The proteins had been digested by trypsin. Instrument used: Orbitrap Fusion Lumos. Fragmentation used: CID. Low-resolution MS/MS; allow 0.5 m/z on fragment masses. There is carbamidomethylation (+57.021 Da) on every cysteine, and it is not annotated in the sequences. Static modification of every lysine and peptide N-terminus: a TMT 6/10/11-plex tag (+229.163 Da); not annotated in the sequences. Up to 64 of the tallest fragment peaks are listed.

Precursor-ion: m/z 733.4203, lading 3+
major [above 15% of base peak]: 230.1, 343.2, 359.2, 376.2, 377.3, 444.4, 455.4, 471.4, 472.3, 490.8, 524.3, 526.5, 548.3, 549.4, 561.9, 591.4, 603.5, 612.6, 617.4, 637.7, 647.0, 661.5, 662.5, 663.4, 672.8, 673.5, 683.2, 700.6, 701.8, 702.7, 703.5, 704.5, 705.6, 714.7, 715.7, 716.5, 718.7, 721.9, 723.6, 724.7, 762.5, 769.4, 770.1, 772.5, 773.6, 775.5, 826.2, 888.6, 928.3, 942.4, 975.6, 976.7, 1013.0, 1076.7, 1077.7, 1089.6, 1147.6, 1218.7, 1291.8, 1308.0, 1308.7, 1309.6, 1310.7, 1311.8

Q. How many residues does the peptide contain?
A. It contains 19 residues.

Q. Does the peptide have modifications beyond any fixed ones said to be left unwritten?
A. No modifications to list.

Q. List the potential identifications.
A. VSLATAHAAATSLNLPLYR [99%]

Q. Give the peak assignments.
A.
y(4)+	548.3
y(5)+	661.5
y(6)+	775.5
y(7)+	888.6
y(8)+	975.6
y(9)+	1076.7
y(10)+	1147.6
y(11)+	1218.7
b(6)+	772.5
b(7)++	455.4
b(8)++	490.8
b(9)++	526.5
b(10)++	561.9
b(11)++	612.6
b(12)+	1310.7
b(14)++	769.4
b(15)++	826.2
b(18)++	1013.0
b(11)-H2O++	603.5
b(12)-H2O++	647.0
b(13)-H2O++	703.5
y(4)+ isotope	549.4
b(6)+ isotope	773.6
y(8)+ isotope	976.7
y(9)+ isotope	1077.7

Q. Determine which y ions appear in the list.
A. y4, y5, y6, y7, y8, y9, y10 and y11.

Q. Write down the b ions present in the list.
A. b6, b7, b8, b9, b10, b11, b12, b14, b15 and b18.

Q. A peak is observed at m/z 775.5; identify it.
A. m/z 775.5 is y(6)+: the last 6 residues (NLPLYR), charge 1+.